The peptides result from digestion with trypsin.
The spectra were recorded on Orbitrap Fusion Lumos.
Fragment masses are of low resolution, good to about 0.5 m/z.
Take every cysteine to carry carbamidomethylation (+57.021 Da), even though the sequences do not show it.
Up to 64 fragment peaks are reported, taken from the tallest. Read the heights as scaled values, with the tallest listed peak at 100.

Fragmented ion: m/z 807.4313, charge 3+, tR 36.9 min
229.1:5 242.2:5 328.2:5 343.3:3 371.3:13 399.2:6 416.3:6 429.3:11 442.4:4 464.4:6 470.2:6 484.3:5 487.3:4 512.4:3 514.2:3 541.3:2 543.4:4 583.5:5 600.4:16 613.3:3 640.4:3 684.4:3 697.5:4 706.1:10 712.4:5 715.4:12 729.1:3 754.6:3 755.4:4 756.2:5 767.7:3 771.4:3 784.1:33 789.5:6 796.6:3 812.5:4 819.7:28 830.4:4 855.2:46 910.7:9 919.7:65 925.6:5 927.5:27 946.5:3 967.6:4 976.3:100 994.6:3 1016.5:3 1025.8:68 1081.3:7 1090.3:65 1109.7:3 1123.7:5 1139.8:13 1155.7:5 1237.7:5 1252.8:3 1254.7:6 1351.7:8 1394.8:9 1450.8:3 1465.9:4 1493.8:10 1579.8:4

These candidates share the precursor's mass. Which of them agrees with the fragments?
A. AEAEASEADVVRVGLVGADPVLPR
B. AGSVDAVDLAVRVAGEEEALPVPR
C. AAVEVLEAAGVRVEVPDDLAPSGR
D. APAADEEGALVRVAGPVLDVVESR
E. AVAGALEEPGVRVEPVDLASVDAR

AAVEVLEAAGVRVEVPDDLAPSGR, listed as C.

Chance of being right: 0.99
Marked peaks:
* 416.3 = y4
* 487.3 = y5
* 600.4 = y6
* 715.4 = y7
* 830.4 = y8
* 927.5 = y9
* 464.4 = y9(2+)
* 1155.7 = y11
* 1254.7 = y12
* 706.1 = y13(2+)
* 784.1 = y15(2+)
* 819.7 = y16(2+)
* 855.2 = y17(2+)
* 919.7 = y18(2+)
* 976.3 = y19(2+)
* 1025.8 = y20(2+)
* 1090.3 = y21(2+)
* 1139.8 = y22(2+)
* 242.2 = b3
* 371.3 = b4
* 583.5 = b6
* 712.4 = b7
* 1394.8 = b14
* 1493.8 = b15
* 1123.7 = b23(2+)
* 399.2 = y4-NH3
* 812.5 = y8-H2O
* 910.7 = y18-H2O(2+)
* 343.3 = a4